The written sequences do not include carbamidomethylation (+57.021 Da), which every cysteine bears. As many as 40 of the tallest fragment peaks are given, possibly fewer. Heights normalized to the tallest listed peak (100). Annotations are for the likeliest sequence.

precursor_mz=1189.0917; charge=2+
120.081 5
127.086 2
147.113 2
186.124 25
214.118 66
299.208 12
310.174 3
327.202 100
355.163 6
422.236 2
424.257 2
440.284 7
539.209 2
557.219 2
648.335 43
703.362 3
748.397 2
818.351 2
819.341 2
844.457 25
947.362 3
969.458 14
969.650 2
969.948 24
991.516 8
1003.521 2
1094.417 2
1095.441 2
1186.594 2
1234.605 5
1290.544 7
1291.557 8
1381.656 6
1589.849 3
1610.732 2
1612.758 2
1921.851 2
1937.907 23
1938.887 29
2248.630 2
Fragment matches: [(147.113, "y1"), (422.236, "y3"), (648.335, "y5"), (844.457, "y7"), (991.516, "y8"), (1234.605, "y10"), (1381.656, "y11"), (1610.732, "y14"), (1937.907, "y17"), (969.458, "y17^2+"), (214.118, "b2"), (327.202, "b3"), (440.284, "b4"), (310.174, "b3-NH3"), (1612.758, "b15-H2O"), (1938.887, "b18-NH3"), (186.124, "a2"), (299.208, "a3"), (355.163, "internal PEQ"), (557.219, "internal PTEGGD"), (120.081, "Imm-F")]
Match: NVLIPTEGGDFNEFPVPEQFK (secure, 99%)
Calculated mass: 2376.1638 Da | Precursor mass error: +2.1 ppm | Protein's organism: Homo sapiens | Observed mass: 2376.169 Da

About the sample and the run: The sample was sourced from Homo sapiens. Which fragmentation method? HCD.